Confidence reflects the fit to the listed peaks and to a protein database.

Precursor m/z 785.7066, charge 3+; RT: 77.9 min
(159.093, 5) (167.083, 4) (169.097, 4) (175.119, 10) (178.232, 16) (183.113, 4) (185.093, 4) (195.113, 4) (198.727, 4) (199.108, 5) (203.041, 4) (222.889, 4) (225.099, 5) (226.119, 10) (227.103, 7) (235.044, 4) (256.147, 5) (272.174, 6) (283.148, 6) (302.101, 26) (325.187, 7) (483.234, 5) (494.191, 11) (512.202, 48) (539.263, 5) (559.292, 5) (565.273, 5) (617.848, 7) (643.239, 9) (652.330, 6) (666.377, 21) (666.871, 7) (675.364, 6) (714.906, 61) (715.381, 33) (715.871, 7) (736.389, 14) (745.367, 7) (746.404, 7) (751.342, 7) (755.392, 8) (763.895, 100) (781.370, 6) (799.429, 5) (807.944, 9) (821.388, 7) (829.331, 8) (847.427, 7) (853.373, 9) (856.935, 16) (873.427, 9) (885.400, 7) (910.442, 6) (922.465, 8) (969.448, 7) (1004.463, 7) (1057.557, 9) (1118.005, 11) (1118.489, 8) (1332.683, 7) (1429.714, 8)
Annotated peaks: 539.263 y4; 781.370 y6; 1332.683 y11; 1429.714 y12; 715.381 y12²⁺; 763.895 y13²⁺; 856.935 y14²⁺; 922.465 y15²⁺; 512.202 b5; 643.239 b6; 829.331 b7; 617.848 y11-H3PO4²⁺; 666.377 y12-H3PO4²⁺; 714.906 y13-H3PO4²⁺; 755.392 y13-NH3²⁺; 807.944 y14-H3PO4²⁺; 494.191 b5-H2O; 183.113 a2; 195.113 PP internal; 302.101 DEG internal; 159.093 imm W
Call: [-17.0265]-QVDEGMWPPPNNLLNQS[+79.9663]PKK
How sure: 90%
Runners-up: none
Modified residues: cyclisation to pyroglutamate on the N-terminus and phosphorylation on S17
Elemental formula: C101H156N27O34PS
Theoretical neutral mass: 2354.0766 Da
Cleavages seen: 7 of 19
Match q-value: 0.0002
Protein match: SRC kinase signaling inhibitor 1 (Srcin1, Q9QWI6)
Protein's organism: Mus musculus
Observed mass: 2354.098 Da

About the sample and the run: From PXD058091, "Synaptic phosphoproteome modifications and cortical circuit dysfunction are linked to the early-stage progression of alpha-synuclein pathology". The sample analysed here came from Mus musculus. Recorded for this sample: strain: C57; material: sensorimotor cortex homogenate; treatment: alpha-synuclein preformed fibrils; time: 3 months post-injection; extract: phosphopeptide enrichment (PolyMAC). Enzyme: trypsin. Data were collected with HCD fragmentation on Orbitrap Fusion Lumos.